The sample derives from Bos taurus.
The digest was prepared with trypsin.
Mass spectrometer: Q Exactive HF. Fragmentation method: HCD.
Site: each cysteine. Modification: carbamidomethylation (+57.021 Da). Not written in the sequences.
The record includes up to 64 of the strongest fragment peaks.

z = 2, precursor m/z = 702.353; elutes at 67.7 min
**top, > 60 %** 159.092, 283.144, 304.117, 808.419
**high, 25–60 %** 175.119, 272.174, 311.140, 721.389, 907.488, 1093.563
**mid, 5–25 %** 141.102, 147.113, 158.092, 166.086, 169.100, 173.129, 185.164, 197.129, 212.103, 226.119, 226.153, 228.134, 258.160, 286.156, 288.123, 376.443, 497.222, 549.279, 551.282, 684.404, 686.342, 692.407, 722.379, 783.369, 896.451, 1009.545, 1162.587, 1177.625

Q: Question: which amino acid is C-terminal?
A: Arginine (R)

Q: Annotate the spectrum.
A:
- 175.119: y1 +R
- 551.282: y5
- 721.389: y7 +GL
- 808.419: y8 +S
- 907.488: y9 +V
- 1093.563: y10 +W
- 311.140: b2 +YF
- 497.222: b3 +W
- 158.092: y1-NH3
- 258.160: y2-H2O
- 283.144: a2
- 286.156: internal WV
- 159.092: immonium W

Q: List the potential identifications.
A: YFWVSGLSSTTR - confident, 99%

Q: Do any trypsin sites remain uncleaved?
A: No site was missed.